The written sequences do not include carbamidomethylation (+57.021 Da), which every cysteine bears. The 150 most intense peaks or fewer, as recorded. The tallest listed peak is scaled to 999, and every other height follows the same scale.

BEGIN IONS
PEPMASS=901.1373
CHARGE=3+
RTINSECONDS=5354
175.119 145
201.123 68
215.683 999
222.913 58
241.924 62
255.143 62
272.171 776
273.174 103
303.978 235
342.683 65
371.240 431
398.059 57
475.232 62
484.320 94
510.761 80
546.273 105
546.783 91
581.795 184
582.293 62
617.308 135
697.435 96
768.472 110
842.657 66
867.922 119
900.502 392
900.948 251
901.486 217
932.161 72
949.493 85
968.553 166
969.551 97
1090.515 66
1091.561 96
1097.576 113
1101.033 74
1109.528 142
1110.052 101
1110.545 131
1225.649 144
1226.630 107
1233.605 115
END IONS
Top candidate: LHLQEEGAAAAAAATAQEAEANVLVPR
Probability correct: 0.99
PTMs: none | Calculated monoisotopic mass: 2700.3831 Da | Error: +2.6 ppm | Intensity explained: 52% | Organism: Bos taurus
Fragment annotation:
y1	175.119
y2-NH3	255.143
y2	272.171
y2 isotope	273.174
y3	371.240
b9++	475.232
y4	484.320
b10++	510.761
b11++	546.273
b12++	581.795
b12++ isotope	582.293
b13++	617.308
y6	697.435
y7	768.472
b9	949.493
y9	968.553
y9 isotope	969.551
b11	1091.561
y10	1097.576
b23-NH3++	1101.033
b23++	1109.528
y11	1225.649
b13	1233.605

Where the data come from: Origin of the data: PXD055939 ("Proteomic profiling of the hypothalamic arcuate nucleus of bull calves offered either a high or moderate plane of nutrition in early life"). This sample is of Bos taurus origin. Sample conditions: material: hypothalamic arcuate nucleus. The digestion used trypsin. The instrument was Q Exactive HF, and the fragmentation method was HCD.